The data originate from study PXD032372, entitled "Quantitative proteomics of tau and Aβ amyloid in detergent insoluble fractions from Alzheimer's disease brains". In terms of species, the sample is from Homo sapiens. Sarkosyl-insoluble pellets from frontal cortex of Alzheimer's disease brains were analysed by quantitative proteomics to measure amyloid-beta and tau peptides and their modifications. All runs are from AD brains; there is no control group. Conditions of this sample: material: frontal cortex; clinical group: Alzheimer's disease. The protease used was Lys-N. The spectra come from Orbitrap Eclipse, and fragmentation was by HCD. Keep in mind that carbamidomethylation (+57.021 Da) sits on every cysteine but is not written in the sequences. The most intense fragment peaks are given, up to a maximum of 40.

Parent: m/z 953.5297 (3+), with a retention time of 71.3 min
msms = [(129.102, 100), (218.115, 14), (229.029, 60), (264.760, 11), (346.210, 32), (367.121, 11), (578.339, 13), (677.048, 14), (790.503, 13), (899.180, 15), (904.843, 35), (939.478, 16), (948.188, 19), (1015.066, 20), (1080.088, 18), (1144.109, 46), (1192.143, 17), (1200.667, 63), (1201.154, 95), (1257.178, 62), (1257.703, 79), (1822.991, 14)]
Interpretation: KLQAHLVAQTNLLRNQAEEELIKAQ
Est. probability: 90%
Chemical formula: C124H212N38O39
Calculated mass: 2857.5774 Da
Error: -3.5 ppm
Intensity explained: 49%
Backbone bonds with an ion: 7 of 24
Protein: Myc box-dependent-interacting protein 1 (BIN1, O00499)
Residues: 189-213
Protein's organism: Homo sapiens
Order not fixed by the main ion series: K1-H5, L6-V7, A8-E18, A24-Q25
What each peak is: 1201.154 is y21-NH3^2 | 1200.667 is b21^2 | 1257.178 is b22^2 | 1144.109 is b20^2 | 346.210 is y3 | 1015.066 is b18^2 | 1192.143 is b21-NH3^2 | 218.115 is y2 | 790.503 is b7 | 578.339 is b5